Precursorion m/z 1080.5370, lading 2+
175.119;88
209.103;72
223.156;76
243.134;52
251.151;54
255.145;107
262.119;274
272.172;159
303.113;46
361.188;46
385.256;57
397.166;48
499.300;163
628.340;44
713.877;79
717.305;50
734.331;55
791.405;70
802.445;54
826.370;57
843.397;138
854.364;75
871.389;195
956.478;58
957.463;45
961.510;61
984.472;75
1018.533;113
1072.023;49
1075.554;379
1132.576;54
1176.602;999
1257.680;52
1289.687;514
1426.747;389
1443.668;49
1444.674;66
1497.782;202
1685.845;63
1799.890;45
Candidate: FNVNGMAHITGGGLYENLPR, probability 0.99
Molecular formula: C95H146N28O28S; Monoisotopic mass: 2159.0582 Da; Error: +0.6 ppm; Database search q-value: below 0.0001; Measured neutral mass: 2159.059 Da; Order not shown by the fragments: F1-N2, G5-M6, G13-L14
Annotated peaks: 175.119 y1, 209.103 internal AH, 223.156 internal HI-CO, 251.151 internal HI, 255.145 y2-NH3, 262.119 b2, 272.172 y2, 303.113 internal NGM, 361.188 b3, 385.256 y3, 397.166 internal GMAH, 499.300 y4, 628.340 y5, 713.877 y13^2+, 717.305 b7-NH3, 734.331 b7, 791.405 y6, 843.397 a8, 854.364 b8-NH3, 871.389 b8, 956.478 a9, 961.510 y8, 984.472 b9, 1018.533 y9, 1072.023 prec-NH3^2+, 1075.554 y10, 1176.602 y11, 1289.687 y12, 1426.747 y13, 1497.782 y14, 1685.845 y16, 1799.890 y17

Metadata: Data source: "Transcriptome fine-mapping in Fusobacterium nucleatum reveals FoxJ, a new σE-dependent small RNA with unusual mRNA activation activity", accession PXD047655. Sample species: Fusobacterium nucleatum subsp. nucleatum ATCC 23726. The sample: strain: ATCC 23726; material: cells; genome: NZ_CP028109.1. The digest was prepared with trypsin. The spectra come from Orbitrap Fusion, and fragmentation was by HCD.